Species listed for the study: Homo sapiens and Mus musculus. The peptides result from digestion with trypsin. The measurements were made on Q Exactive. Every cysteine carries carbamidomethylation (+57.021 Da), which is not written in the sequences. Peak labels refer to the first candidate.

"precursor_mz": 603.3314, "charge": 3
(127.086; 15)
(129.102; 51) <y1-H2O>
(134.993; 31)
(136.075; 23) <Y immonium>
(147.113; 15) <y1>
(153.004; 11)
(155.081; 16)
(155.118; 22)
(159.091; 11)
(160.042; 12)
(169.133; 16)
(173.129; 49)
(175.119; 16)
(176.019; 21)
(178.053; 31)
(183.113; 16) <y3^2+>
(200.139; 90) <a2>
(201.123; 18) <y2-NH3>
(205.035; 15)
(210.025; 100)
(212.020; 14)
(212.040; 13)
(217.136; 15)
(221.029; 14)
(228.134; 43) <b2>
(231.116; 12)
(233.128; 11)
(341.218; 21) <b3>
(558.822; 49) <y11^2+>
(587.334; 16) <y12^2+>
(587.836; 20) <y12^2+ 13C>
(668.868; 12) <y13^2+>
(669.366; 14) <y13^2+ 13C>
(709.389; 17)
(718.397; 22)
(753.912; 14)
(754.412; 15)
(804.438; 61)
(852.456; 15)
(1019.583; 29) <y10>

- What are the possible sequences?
  NILMYGPPGTGKTLFAK (prob. 99%)

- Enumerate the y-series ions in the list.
  y1, y3, y10, y11, y12 and y13.